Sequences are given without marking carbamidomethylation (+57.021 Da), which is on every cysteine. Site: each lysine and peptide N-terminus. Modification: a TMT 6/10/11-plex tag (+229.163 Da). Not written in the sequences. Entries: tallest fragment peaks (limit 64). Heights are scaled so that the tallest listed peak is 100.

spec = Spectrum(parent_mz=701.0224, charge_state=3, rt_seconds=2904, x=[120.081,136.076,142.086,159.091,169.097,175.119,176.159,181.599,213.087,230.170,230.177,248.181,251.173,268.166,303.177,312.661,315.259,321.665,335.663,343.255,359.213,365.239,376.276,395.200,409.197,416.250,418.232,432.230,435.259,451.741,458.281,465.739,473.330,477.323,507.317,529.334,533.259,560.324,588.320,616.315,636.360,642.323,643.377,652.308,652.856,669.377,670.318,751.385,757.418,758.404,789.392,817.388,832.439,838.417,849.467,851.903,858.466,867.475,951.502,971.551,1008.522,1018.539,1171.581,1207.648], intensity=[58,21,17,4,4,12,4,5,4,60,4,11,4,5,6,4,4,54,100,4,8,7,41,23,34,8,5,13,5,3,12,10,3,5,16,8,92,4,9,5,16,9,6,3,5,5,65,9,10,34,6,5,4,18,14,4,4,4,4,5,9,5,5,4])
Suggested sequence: GMDHFLYGLSDEMK (confidence 99%)
Modifications: only the fixed ones | Theoretical neutral mass: 2100.0426 Da | Precursor mass error: +1.3 ppm | Intensity explained: 62% | Backbone bonds with an ion: 12 of 13 | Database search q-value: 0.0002 | Protein: Presequence protease, mitochondrial (Pitrm1, A0A0G2K6D5) | Observed mass: 2100.045 Da | Order taken from the database: G1-M2
What each peak is: 335.663: b4++, 533.259: b3, 670.318: b4, 230.170: cleaved tag, 120.081: imm. F, 376.276: y1, 409.197: b5++, 136.076: imm. Y, 838.417: y5, 507.317: y2, 636.360: y3, 465.739: b6++, 1008.522: y7, 751.385: y4, 642.323: a4, 789.392: a5, 418.232: b2, 817.388: b5, 1171.581: y8, 951.502: y6, 652.308: b4-H2O

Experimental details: Sample: Rattus norvegicus. Recorded for this sample: material: whole brain. The sample was digested using trypsin. The instrument in this experiment was Orbitrap Fusion; ions were fragmented by HCD.